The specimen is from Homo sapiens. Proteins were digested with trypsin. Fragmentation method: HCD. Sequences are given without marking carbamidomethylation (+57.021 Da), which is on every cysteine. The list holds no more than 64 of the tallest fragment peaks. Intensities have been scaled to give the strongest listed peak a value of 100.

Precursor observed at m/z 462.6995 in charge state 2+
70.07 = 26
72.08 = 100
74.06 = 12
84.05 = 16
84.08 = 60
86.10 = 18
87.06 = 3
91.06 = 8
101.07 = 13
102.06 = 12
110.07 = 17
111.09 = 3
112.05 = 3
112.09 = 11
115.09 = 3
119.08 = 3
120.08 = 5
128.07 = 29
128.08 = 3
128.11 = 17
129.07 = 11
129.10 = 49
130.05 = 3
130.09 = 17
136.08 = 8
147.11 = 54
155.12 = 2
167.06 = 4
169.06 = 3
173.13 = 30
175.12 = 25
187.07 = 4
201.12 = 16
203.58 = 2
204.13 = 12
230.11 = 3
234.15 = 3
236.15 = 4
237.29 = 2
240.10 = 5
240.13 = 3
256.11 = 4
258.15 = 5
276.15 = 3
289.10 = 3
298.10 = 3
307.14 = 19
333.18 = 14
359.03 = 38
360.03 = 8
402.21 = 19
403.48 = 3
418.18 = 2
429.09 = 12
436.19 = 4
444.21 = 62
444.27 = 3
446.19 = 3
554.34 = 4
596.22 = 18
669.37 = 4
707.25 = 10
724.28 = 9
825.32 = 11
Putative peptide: VTQCECK
Conf.: 0.99
Runners-up: none
Formula: C35H61N11O14S2 | Monoisotopic mass: 923.3841 Da | Matched intensity: 51% | Cleavages seen: 6 of 6 | Source protein: Protein Wnt-2b (WNT2B, Q93097) | Location: 352-358 | Taxon: Homo sapiens | Measured neutral mass: 923.384 Da
Assignments:
147.11	y1+ +K
307.14	y2+ +C
436.19	y3+ +E
596.22	y4+ +C
724.28	y5+ +Q
825.32	y6+ +T
201.12	b2+ +VT
129.10	y1-H2O+
130.09	y1-NH3+
418.18	y3-H2O+
707.25	y5-NH3+
173.13	a2+
72.08	Imm-V
74.06	Imm-T
84.05	Imm-E-H2O
84.08	Imm-K-NH3
101.07	Imm-Q
102.06	Imm-E